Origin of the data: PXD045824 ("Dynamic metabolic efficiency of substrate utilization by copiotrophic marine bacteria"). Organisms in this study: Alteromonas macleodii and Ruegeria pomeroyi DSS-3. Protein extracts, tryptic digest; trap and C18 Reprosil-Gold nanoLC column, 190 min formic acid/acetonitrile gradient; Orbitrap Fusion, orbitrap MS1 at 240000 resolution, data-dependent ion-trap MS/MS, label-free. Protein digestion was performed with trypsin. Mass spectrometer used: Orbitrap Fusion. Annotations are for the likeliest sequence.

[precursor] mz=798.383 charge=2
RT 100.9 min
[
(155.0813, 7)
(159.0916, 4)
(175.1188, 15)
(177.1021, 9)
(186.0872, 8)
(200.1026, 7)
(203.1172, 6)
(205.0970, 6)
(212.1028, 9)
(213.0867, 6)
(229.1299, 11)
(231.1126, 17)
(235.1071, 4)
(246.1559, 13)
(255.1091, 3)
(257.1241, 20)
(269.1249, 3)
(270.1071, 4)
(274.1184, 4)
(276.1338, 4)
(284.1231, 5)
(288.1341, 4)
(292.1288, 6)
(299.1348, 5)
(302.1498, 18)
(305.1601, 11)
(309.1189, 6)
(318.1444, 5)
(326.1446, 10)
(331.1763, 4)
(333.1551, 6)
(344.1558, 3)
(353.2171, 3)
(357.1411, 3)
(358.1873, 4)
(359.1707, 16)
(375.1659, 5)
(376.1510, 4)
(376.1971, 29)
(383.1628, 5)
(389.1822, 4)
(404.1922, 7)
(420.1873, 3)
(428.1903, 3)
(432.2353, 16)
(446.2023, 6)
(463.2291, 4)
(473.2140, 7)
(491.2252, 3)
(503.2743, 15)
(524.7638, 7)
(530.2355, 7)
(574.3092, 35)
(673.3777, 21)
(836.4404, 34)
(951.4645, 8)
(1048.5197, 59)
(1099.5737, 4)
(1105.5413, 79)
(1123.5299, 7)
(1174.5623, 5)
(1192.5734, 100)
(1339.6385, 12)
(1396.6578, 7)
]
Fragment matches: 155.0813 -> internal-GP | 159.0916 -> imm(W) | 175.1188 -> y1 | 177.1021 -> internal-GF-CO | 186.0872 -> internal-GAG | 200.1026 -> b3 | 205.0970 -> internal-GF | 213.0867 -> internal-PD | 229.1299 -> y2-NH3 | 235.1071 -> internal-FS | 246.1559 -> y2 | 257.1241 -> b4 | 270.1071 -> internal-GPD | 274.1184 -> internal-GFS-H2O | 276.1338 -> internal-AGF | 292.1288 -> internal-GFS | 333.1551 -> internal-GAGF | 357.1411 -> internal-SGPD | 376.1510 -> internal-PDY | 376.1971 -> a5 | 389.1822 -> internal-FSGP | 404.1922 -> b5 | 432.2353 -> y3 | 463.2291 -> a6 | 473.2140 -> b6-H2O | 491.2252 -> b6 | 503.2743 -> y4 | 524.7638 -> y9^2+ | 530.2355 -> b7-H2O | 574.3092 -> y5 | 673.3777 -> y6 | 836.4404 -> y7 | 951.4645 -> y8 | 1048.5197 -> y9 | 1105.5413 -> y10 | 1174.5623 -> y11-H2O | 1192.5734 -> y11 | 1339.6385 -> y12 | 1396.6578 -> y13
Plausible peptides: {"AGAGFSGPDYVAAWAR": "99%"}
Modifications: none
Calculated monoisotopic mass: 1594.7528 Da
Bond coverage: 13 of 15
Source protein: Amidase family protein (SPO3418, Q5LMZ4)
Position in protein: 330-345
Species: Ruegeria pomeroyi
Observed mass: 1594.751 Da